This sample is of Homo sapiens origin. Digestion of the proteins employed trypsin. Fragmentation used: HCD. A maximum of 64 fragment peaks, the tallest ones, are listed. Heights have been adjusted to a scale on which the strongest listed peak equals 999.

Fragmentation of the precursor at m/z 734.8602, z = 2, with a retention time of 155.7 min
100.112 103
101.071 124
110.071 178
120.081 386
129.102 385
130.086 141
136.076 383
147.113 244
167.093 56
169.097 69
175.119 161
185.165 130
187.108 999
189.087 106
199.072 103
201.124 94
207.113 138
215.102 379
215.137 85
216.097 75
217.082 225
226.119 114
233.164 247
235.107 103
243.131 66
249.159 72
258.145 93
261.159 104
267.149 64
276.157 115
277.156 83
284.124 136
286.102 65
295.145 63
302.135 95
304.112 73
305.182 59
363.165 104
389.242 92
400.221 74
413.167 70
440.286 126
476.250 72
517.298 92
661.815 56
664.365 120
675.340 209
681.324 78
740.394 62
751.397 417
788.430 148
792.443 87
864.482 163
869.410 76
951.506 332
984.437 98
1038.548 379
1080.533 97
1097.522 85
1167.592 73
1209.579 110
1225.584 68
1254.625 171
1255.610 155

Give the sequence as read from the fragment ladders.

A precursor at m/z 734.8602 with charge 2+ means a neutral mass of 1467.706 Da.

y series, C-terminal residue first, counted from water plus a proton (19.018):
y1 147.113: +128.095 = K
y2 276.157: +129.044 = E
y3 389.242: +113.085 = L/I
y4 517.298: +128.056 = Q
y5 664.365: +147.067 = F
y6 751.397: +87.032 = S
y7 864.482: +113.085 = L/I
y8 951.506: +87.024 = S
y9 1038.548: +87.042 = S
y10 1167.592: +129.044 = a gap consistent with E
y11 1254.625: +87.033 = S
What is left from the last y ion to MH+: 214.09 = possibly D + V

b series, N-terminal end first, starting from the mass of a proton (1.007):
b2 215.102: +214.095 = possibly D + V
b3 302.135: +87.033 = S

From these steps alone: [214.095 Da]S[129.044 Da]SSLSFQLEK. L stands for leucine or isoleucine, which have the same mass.

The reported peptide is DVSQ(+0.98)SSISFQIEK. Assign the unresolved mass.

214.095 Da is DV, whose residues add up to 214.095.
129.044 Da is Q(+0.98), whose residues add up to 129.043.
Whole peptide: calculated 1467.709 Da, measured 1467.706.

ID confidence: very high
Identified fragments: [(101.071, "imm. Q"), (120.081, "imm. F"), (129.102, "y1-H2O"), (130.086, "y1-NH3"), (147.113, "y1"), (187.108, "a2"), (189.087, "internal SQ(+0.98)-CO"), (199.072, "internal SQ(+0.98)-H2O"), (201.124, "internal SI"), (207.113, "internal SF-CO"), (215.102, "b2"), (217.082, "internal SQ(+0.98)"), (235.107, "internal SF"), (258.145, "y2-H2O"), (276.157, "y2"), (284.124, "b3-H2O"), (286.102, "internal SQ(+0.98)S-H2O"), (302.135, "b3"), (304.112, "internal SQ(+0.98)S"), (363.165, "internal SFQ"), (389.242, "y3"), (413.167, "b4-H2O"), (476.250, "internal ISFQ"), (517.298, "y4"), (664.365, "y5"), (751.397, "y6"), (864.482, "y7"), (951.506, "y8"), (1038.548, "y9"), (1167.592, "y10"), (1254.625, "y11")]